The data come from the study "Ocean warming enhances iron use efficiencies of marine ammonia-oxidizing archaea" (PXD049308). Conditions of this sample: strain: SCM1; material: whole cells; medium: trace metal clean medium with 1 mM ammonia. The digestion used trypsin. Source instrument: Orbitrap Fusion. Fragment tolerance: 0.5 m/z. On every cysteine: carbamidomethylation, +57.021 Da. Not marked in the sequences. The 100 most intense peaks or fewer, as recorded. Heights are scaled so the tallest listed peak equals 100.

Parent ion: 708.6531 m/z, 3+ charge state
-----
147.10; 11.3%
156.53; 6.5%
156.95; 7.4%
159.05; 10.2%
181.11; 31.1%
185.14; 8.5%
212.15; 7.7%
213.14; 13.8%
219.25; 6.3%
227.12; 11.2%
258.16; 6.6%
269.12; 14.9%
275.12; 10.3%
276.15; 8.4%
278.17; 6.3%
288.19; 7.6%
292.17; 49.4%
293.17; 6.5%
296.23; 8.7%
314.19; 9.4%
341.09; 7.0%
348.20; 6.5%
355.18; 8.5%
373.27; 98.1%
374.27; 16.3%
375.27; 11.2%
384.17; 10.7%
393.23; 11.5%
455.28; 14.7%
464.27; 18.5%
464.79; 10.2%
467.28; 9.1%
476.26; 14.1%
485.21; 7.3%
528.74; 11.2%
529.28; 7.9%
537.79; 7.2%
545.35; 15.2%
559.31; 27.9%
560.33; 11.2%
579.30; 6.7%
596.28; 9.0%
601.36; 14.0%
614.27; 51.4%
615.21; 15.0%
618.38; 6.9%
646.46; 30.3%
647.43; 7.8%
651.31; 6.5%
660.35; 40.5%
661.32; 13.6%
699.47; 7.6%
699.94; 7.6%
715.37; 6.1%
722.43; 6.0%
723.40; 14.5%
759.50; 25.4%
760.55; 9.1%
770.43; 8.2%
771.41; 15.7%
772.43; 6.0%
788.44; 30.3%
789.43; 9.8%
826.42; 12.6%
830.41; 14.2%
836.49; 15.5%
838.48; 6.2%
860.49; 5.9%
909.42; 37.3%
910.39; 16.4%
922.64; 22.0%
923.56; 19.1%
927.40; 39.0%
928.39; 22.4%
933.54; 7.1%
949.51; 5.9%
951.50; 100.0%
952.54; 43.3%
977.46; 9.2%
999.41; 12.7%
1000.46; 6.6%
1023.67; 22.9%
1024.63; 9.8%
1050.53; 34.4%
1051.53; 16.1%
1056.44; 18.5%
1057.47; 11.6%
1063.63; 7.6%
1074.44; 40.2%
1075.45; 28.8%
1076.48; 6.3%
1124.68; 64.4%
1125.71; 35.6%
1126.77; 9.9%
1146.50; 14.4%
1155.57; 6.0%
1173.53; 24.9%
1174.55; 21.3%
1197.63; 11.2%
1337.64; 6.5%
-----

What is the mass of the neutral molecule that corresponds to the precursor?
2122.937 Da; that is (m/z − 1.00728) times 3.

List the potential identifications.
MHDTEPDTFVYQTWPEK [0.99]

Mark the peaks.
147.10 (y1), 159.05 (W immonium), 258.16 (y2-H2O), 269.12 (b2), 276.15 (y2), 373.27 (y3), 374.27 (y3 isotope), 384.17 (b3), 455.28 (b8-H2O++), 464.27 (b8++), 476.26 (y7++), 485.21 (b4), 528.74 (b9-H2O++), 537.79 (b9++), 559.31 (y4), 560.33 (y4 isotope), 596.28 (b5-H2O), 614.27 (b5), 615.21 (b5 isotope), 660.35 (y5), 661.32 (y5 isotope), 770.43 (y6-H2O), 771.41 (y6-NH3), 772.43 (y6-NH3 isotope), 788.44 (y6), 789.43 (y6 isotope), 826.42 (b7), 909.42 (b8-H2O), 910.39 (b8-H2O isotope), 927.40 (b8), 933.54 (y7-H2O), 951.50 (y7), 952.54 (y7 isotope), 1050.53 (y8), 1051.53 (y8 isotope), 1056.44 (b9-H2O), 1057.47 (b9-H2O isotope), 1074.44 (b9), 1075.45 (b9 isotope), 1155.57 (b10-H2O), 1173.53 (b10), 1174.55 (b10 isotope), 1197.63 (y9)

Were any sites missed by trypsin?
Missed sites: 0.